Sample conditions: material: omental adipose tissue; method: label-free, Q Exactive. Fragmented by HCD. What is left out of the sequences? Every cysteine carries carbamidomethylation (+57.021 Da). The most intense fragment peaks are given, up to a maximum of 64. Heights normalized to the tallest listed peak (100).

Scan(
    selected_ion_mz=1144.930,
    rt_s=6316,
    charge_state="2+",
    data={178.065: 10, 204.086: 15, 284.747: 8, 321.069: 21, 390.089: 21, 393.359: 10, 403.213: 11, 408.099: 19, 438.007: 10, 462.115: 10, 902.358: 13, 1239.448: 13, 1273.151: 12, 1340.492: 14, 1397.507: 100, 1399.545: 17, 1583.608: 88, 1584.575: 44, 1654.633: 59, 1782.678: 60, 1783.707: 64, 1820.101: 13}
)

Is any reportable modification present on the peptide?
Modifications to report: none.

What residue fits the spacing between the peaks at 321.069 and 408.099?
The residue mass of serine (S) is 87.032, which matches the gap of 87.030.

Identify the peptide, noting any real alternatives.
CCSVGAAWGTEECEECPMR (prob. 0.99)

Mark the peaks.
403.213 y3, 1239.448 y9, 1340.492 y10, 1397.507 y11, 1583.608 y12, 1654.633 y13, 1782.678 y15, 321.069 b2, 408.099 b3, 390.089 b3-H2O

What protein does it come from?
Fibrillin-1 (FBN1, P35555), residues 981 to 999.

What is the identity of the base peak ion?
For m/z 1397.507, the assignment is y11: the last 11 residues (GTEECEECPMR), charge 1+.

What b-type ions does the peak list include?
b2 and b3.

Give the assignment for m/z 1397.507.
The ion y11 gives the peak at m/z 1397.507; it corresponds to the last 11 residues (GTEECEECPMR), charge 1+.